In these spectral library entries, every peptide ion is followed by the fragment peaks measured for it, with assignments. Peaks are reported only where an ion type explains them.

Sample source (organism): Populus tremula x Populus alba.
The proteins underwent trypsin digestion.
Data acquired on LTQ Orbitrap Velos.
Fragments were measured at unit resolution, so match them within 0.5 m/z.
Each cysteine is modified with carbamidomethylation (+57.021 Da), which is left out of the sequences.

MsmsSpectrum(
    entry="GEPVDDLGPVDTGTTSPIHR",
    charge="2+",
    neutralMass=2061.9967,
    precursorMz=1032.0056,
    msms=[(522.28, 146, "y4"), (523.37, 50, "y4 iso1"), (595.28, 42, "b6-H2O"), (609.31, 44, "y5"), (613.22, 45, "b6"), (708.40, 65, "b7-H2O"), (710.42, 205, "y6"), (726.37, 258, "b7"), (765.45, 184, "b8-H2O"), (783.61, 288, "b8 or y15++"), (811.43, 78, "y7"), (868.54, 124, "y8"), (930.30, 205, "y18-H2O++"), (939.31, 1000, "y18++"), (951.61, 283, "y9-H2O or a10"), (969.65, 559, "y9"), (1084.64, 337, "y10"), (1085.62, 148, "y10 iso1"), (1094.68, 182, "b11"), (1095.60, 93, "b11 iso1"), (1280.78, 381, "y12"), (1281.71, 241, "y12 iso1"), (1337.77, 694, "y13"), (1338.84, 397, "y13 iso1"), (1432.78, 51, "y14-H2O"), (1450.85, 363, "y14"), (1451.83, 159, "y14 iso1"), (1681.00, 63, "y16"), (1681.87, 45, "y16 iso1"), (1889.03, 112, "b19")]
)
P(correct): 99%